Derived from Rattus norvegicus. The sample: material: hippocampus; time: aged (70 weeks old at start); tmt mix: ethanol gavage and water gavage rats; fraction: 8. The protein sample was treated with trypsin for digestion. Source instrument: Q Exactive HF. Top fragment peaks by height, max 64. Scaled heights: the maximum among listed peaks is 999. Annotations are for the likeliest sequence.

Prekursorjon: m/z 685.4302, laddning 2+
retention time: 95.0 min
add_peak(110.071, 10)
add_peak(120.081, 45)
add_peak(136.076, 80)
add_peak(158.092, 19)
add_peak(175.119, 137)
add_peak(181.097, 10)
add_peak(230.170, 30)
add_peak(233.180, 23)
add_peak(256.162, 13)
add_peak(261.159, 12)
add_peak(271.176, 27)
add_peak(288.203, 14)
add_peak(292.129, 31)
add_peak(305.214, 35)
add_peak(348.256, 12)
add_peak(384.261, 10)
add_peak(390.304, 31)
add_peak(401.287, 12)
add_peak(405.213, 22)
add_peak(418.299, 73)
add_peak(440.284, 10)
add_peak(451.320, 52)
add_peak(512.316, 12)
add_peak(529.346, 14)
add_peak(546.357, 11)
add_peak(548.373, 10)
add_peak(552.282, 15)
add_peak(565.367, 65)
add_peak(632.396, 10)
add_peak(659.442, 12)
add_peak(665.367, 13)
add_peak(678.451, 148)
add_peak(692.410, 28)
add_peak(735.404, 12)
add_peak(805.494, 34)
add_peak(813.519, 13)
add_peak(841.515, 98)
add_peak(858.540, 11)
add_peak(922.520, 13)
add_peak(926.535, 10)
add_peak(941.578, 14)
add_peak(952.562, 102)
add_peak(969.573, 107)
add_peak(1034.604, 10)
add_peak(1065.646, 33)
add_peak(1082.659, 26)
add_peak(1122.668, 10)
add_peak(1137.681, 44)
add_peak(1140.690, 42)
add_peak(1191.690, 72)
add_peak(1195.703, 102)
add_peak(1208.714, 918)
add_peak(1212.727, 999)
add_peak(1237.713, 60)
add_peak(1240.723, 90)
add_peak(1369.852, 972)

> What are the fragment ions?
120.081,imm. F
136.076,imm. Y
158.092,y(1)-NH3
175.119,y(1)
271.176,y(2)-NH3
288.203,y(2)
305.214,tag ion
384.261,y(3)-NH3
390.304,a(1)
401.287,y(3)
405.213,internal LYQ
418.299,b(1)
512.316,y(4)-NH3
529.346,y(4)
552.282,internal FLYQ
565.367,b(2)
678.451,b(3)
692.410,y(5)
805.494,y(6)
813.519,a(4)
841.515,b(4)
941.578,a(5)
952.562,y(7)
969.573,b(5)
1082.659,b(6)
1369.852,precursor

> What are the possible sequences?
(tmtpro)-LFLYQILR
Confidence in the match: confident

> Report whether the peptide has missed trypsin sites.
Zero.

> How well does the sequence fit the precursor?
Using the theoretical m/z of 685.4300, one obtains an error of +0.3 ppm.

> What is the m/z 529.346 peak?
The ion observed at m/z 529.346 is y(4). It represents the last 4 residues (QILR), charge 1+.